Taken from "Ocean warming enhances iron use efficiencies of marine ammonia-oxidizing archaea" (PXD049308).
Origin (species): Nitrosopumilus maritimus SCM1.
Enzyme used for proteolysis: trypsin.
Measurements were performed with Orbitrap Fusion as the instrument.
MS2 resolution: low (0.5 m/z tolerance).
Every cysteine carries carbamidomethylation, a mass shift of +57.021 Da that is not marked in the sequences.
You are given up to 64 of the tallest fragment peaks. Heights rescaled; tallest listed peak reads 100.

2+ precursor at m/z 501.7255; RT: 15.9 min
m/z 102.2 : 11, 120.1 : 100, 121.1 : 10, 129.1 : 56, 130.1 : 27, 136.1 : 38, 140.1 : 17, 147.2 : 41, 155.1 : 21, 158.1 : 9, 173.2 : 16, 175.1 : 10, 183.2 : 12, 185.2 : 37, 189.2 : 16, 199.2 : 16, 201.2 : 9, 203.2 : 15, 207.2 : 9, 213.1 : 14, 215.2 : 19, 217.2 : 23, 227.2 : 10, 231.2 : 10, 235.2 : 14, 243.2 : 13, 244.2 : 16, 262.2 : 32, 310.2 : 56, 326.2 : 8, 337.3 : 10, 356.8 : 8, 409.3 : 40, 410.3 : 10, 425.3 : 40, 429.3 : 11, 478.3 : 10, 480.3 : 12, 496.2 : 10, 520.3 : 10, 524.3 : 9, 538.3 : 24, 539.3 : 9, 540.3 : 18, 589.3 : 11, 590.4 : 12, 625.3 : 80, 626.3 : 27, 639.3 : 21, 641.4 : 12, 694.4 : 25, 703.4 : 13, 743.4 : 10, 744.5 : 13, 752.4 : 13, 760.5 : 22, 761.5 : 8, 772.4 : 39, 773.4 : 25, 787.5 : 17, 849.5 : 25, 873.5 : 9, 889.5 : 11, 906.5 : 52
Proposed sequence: ETFSEFDK - 0.99
Formula: C45H63N9O17 | Intensity explained: 42% | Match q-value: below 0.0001 | Source protein: Probable endonuclease 4 (nfo, A9A555) | Location: 196-203 | Organism: Nitrosopumilus maritimus | Residues the ladder does not order: none
Matched peaks:
m/z 147.2: y_1
m/z 262.2: y_2
m/z 409.3: y_3
m/z 538.3: y_4
m/z 625.3: y_5
m/z 772.4: y_6
m/z 873.5: y_7
m/z 231.2: b_2
m/z 129.1: y_1-18
m/z 244.2: y_2-18
m/z 520.3: y_4-18
m/z 213.1: b_2-18
m/z 102.2: a_1
m/z 203.2: a_2
m/z 120.1: F immonium
m/z 410.3: y_3 isotope
m/z 539.3: y_4 isotope
m/z 626.3: y_5 isotope
m/z 773.4: y_6 isotope